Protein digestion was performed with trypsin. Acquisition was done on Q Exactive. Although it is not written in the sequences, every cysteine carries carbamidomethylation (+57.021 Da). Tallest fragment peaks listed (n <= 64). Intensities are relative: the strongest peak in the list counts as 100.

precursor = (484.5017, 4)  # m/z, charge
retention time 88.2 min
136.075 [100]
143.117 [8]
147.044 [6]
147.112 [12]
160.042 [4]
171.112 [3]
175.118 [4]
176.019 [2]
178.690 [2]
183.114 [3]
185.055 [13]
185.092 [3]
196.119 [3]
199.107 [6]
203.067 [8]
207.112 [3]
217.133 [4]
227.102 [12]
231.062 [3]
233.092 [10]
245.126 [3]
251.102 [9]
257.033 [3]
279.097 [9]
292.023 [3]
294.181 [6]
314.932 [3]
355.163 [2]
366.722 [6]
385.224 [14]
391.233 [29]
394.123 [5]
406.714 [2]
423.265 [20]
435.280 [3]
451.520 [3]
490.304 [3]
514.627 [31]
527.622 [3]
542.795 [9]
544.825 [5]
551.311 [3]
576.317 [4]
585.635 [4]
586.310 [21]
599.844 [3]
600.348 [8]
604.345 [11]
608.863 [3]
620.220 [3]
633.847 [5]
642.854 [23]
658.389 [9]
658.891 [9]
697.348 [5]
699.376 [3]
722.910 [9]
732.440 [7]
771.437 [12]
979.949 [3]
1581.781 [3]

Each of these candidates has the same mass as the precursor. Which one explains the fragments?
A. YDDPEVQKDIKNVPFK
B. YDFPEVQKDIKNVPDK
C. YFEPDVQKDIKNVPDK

Candidate A.

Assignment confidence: 99%
Matched peaks: 136.075 (imm Y); 147.112 (y1); 196.119 (y3^2); 199.107 (int. PE-28); 203.067 (int. DD-28); 217.133 (int. PF-28); 227.102 (int. PE); 231.062 (int. DD); 245.126 (int. PF); 251.102 (a2); 279.097 (b2); 294.181 (y2); 366.722 (y6^2); 391.233 (y3); 394.123 (b3); 423.265 (y7^2); 490.304 (y4); 514.627 (y13^3); 544.825 (y9^2); 599.844 (y10-18^2); 604.345 (y5); 620.220 (b5); 658.389 (y11^2); 658.891 (y11^2 13C); 697.348 (int. PEVQKD); 722.910 (y12^2); 732.440 (y6); 771.437 (y13^2)